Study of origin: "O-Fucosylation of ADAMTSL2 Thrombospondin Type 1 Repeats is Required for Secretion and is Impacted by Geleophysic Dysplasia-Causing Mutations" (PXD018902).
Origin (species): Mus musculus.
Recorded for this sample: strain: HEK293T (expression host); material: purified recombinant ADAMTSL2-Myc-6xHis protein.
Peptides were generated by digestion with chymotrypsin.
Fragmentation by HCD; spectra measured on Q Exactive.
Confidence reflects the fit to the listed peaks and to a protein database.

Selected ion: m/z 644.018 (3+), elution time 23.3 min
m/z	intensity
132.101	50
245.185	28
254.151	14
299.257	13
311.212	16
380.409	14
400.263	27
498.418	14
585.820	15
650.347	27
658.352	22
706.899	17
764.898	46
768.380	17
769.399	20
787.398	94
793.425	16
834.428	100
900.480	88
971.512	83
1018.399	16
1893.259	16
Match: ESRTLAEIAKAELDGTIL, confident, 99%
Modifications: none
Intensity explained: 72%
Bonds covered: 9 of 17
Source protein: Paraspeckle component 1 (Pspc1, Q8R326)
Protein positions: 124-141
What each peak is: 132.101 is y(1); 245.185 is y(2); 658.352 is b(6); 787.398 is b(7); 900.480 is b(8); 971.512 is b(9); 585.820 is b(11) 2+; 650.347 is b(12) 2+; 706.899 is b(13) 2+; 769.399 is b(7)-H2O; 834.428 is b(16)-H2O 2+